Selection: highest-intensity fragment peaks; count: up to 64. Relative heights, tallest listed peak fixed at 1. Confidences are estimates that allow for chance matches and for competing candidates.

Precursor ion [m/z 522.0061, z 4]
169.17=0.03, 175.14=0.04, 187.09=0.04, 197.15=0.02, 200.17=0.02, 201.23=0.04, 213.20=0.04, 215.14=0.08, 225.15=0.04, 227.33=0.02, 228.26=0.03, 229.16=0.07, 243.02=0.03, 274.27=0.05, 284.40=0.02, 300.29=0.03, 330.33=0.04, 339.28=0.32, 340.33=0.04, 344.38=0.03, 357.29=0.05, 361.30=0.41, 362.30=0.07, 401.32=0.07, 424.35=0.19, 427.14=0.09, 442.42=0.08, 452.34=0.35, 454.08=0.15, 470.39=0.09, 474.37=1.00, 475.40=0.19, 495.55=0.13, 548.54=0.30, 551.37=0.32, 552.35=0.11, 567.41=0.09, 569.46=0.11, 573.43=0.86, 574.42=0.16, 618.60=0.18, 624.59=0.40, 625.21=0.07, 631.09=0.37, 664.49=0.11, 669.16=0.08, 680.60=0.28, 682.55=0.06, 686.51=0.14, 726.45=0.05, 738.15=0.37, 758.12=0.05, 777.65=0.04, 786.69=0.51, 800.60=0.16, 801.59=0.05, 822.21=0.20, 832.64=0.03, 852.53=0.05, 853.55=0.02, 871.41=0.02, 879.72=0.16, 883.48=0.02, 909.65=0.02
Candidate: VDIDAPDVDVHGPDWH[+57.0215]LK (confidence 35%); alternatively VDIDAPDVDVH[+57.0215]GPDWHLK (confidence 15%); alternatively VDIDAPDVDVHGPD[+57.0215]WHLK (confidence 10%); alternatively VDIDAPDVD[+57.0215]VHGPDWHLK (confidence 10%); alternatively another sequence or form (confidence 30%)
Same sequence; the site is what is uncertain.
Neutral mass: 2083.995 Da
Assignments, taking the likeliest candidate: y9^2+ at 573.43; y13^2+ at 786.69; y16^3+ at 624.59; y12^2+ at 738.15; y10^2+ at 631.09; y14^3+ at 548.54; y11^2+ at 680.60; y14^2+ at 822.21; y15^2+ at 879.72; y3 or y11^3+ at 454.08; b2 at 215.14; b7 at 726.45; y6 at 852.53; a2 at 187.09; a3 at 300.29; y6 isotope at 853.55

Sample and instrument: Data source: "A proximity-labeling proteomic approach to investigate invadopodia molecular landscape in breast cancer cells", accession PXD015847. The sample under study is from Homo sapiens. Conditions of this sample: strain: MDA-MB-231; material: cells; extract: avidin pulldown of biotinylated proteins. Protease for the digest: trypsin. MS/MS acquired on LTQ Orbitrap Velos. The fragment scans are low resolution (about ±0.5 m/z).